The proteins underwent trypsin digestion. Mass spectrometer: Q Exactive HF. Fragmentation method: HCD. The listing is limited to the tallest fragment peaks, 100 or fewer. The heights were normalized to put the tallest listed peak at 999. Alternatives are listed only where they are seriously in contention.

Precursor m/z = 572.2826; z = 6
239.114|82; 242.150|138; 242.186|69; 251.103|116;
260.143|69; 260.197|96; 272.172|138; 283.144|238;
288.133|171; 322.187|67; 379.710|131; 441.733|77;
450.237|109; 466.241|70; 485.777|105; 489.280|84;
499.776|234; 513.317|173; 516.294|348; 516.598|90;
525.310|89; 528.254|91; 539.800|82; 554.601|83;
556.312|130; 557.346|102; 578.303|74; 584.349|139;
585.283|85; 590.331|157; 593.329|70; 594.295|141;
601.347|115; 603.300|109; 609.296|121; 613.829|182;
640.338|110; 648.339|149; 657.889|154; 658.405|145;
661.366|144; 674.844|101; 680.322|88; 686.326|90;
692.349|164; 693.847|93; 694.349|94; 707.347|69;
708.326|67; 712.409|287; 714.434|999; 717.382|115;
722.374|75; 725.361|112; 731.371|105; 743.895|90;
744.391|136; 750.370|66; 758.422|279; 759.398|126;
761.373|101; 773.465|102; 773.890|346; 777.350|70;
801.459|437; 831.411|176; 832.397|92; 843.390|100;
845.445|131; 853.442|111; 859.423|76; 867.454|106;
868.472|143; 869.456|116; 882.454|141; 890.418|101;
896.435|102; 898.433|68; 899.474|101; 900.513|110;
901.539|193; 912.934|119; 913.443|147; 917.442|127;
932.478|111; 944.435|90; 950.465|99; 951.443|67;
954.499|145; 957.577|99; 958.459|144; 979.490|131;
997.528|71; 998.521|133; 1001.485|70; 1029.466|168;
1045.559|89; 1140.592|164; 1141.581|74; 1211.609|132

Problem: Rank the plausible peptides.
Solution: LKYQHTGAVLDC[+57.0215]AFYDPTHAWSGGLDHQLK
Chance of being right: 0.99

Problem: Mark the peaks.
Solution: 260.197 y2 | 525.310 y4 | 640.338 y5 | 867.454 y8 | 954.499 y9 | 1140.592 y10 | 1211.609 y11 | 674.844 y12++ | 725.361 y13++ | 773.890 y14++ | 831.411 y15++ | 554.601 y15+++ | 912.934 y16++ | 242.186 b2 | 899.474 b8 | 450.237 b8++ | 499.776 b9++ | 556.312 b10++ | 613.829 b11++ | 693.847 b12++ | 882.454 b8-NH3 | 441.733 b8-NH3++ | 694.349 b12++ isotope | 913.443 y16++ isotope